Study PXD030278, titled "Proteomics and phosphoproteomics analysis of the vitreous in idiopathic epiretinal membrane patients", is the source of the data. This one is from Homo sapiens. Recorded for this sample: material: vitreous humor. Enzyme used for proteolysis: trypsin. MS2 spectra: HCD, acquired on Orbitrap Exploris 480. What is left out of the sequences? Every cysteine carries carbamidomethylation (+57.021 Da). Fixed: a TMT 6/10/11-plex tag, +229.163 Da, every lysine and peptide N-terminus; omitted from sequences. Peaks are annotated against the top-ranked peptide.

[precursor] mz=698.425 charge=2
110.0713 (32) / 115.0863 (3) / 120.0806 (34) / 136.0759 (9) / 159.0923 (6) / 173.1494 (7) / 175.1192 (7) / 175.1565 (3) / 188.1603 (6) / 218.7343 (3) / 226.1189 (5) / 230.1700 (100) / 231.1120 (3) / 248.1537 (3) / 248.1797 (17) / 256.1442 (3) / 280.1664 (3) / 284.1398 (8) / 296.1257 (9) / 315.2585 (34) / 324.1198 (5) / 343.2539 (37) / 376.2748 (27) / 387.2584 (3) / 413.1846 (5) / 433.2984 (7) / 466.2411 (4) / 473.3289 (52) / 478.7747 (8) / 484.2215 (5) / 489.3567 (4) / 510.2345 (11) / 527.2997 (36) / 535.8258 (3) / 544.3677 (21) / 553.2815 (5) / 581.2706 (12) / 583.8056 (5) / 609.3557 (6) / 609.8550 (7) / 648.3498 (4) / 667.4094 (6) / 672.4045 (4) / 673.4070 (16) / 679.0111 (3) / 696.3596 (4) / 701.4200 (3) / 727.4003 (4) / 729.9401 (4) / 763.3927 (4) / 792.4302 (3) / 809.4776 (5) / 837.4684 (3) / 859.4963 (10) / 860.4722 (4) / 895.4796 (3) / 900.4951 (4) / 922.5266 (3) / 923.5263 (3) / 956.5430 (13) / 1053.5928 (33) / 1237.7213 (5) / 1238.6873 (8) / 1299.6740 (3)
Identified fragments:
376.2748 → y1+
473.3289 → y2+
544.3677 → y3+
673.4070 → y4+
859.4963 → y5+
956.5430 → y6+
478.7747 → y6++
1053.5928 → y7+
527.2997 → y7++
343.2539 → b1+
923.5263 → b6+
315.2585 → a1+
256.1442 → int(PW-CO)
284.1398 → int(PW)
413.1846 → int(PWE)
484.2215 → int(PWEA)
510.2345 → int(PPWE)
581.2706 → int(PPWEA)
159.0923 → imm(W)
230.1700 → tag ion
Possible identities: {"IPPWEAPK": 0.99}
Backbone bonds with an ion: 7 of 7 | Residues whose order the peaks leave open: none